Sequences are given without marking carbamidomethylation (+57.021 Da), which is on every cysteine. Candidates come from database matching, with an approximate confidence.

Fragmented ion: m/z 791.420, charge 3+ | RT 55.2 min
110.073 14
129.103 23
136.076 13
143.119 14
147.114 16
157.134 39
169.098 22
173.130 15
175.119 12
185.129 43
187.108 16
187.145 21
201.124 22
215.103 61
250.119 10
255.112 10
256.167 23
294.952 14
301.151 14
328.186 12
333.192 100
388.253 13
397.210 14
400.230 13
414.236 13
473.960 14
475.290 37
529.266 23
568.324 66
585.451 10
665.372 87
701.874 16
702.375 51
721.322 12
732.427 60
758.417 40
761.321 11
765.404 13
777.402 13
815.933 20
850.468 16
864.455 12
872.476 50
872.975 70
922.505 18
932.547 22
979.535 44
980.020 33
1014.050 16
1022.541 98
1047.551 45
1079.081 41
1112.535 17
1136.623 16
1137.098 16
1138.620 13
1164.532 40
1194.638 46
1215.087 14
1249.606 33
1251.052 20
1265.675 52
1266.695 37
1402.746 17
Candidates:
  VDLSNVLDLHAFDSLSGISLQK picked at isotope +1 (prob. 0.75)
  VDLSN(+0.98)VLDLHAFDSLSGISLQK (prob. 0.15)
The extra dalton could be deamidation or an isotope peak.
Ions assigned under the best match:
H immonium 110.073
y1-18 129.103
y1 147.114
a2 187.108
b2 215.103
internal-SNV 301.151
b3 328.186
y3 388.253
b4-18 397.210
internal-LSNV 414.236
y4 475.290
b5 529.266
y13(2+) 701.874
y13(2+)+i 702.375
y7 732.427
y14(2+) 758.417
y15(2+) 815.933
y16(2+) 872.476
y16(2+)+i 872.975
y9 932.547
y19(2+) 1022.541
y20(2+) 1079.081
y11 1194.638
y12 1265.675
y13 1402.746

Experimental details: organism=Homo sapiens. Protease: trypsin. Acquired with HCD fragmentation.